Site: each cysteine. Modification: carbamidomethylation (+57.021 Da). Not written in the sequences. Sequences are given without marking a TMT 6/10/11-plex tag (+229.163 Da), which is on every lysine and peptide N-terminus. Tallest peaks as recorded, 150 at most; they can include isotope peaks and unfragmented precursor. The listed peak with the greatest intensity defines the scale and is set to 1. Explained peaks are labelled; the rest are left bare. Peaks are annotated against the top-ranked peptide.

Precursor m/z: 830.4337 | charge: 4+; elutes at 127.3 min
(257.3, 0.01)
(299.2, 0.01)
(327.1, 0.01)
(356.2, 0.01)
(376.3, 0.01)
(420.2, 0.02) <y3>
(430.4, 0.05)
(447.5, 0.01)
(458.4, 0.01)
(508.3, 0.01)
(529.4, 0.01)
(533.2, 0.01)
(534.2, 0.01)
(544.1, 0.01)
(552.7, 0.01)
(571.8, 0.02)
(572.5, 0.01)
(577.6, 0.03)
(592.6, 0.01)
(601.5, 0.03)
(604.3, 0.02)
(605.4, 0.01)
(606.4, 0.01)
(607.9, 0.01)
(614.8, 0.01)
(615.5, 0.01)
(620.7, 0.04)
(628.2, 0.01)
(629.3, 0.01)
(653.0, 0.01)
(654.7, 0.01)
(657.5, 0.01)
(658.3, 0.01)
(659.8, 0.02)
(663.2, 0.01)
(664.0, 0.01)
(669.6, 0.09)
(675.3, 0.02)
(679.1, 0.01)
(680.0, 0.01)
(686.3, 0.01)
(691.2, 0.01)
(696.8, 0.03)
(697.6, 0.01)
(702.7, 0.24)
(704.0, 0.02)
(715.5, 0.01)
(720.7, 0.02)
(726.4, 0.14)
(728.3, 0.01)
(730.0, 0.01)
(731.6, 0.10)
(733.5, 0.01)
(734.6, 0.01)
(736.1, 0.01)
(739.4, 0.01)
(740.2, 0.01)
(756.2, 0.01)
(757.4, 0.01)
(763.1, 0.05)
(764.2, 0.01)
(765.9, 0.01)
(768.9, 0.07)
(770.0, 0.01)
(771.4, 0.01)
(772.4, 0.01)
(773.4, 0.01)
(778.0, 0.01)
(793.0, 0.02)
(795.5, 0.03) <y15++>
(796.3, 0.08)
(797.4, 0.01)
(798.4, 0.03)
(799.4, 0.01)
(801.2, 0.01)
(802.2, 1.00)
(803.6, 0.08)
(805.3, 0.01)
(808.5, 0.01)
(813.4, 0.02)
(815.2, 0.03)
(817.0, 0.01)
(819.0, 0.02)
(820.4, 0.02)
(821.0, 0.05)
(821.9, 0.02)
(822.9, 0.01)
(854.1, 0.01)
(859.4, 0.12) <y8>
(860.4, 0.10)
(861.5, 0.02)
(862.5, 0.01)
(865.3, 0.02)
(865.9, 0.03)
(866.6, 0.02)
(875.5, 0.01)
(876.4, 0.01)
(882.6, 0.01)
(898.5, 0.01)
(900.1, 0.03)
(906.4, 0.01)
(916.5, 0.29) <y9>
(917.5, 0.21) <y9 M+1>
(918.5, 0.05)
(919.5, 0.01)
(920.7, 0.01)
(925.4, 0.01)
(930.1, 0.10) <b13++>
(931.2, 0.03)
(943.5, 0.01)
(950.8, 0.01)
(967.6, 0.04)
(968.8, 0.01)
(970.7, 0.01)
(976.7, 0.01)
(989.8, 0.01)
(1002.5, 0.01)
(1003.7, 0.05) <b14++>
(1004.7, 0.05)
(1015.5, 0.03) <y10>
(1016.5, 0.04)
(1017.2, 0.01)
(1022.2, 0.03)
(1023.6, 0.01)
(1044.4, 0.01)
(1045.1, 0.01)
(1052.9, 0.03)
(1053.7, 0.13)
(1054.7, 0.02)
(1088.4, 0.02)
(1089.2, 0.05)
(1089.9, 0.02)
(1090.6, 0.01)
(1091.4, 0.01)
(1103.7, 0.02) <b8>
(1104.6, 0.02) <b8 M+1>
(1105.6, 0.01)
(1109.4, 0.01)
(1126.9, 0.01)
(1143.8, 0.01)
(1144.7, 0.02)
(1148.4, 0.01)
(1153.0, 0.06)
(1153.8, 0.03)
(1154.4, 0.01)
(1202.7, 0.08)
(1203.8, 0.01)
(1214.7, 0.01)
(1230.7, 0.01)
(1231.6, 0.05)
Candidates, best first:
  TVVVMDDNPGDKEFVAQVGPSAALYTH | 99%
PTMs: only the fixed ones
Elemental formula: C142[13C]8H234N34[15N]2O46S
Calculated mass: 3317.7008 Da
Share of listed intensity explained: 18%
Observed mass: 3317.706 Da
Stretches of unproven order: T1-N8, P9-K12, V15-Q17, P20-L24, Y25-H27

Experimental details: Sampled organism(s): Paratrimastix pyriformis. Sample details: material: cells; tmt channels: differential centrifugation subcellular fractions (LOPIT). The proteins had been digested by trypsin. Instrument: Orbitrap Fusion; fragmentation: CID. MS2 resolution: low (0.5 m/z tolerance).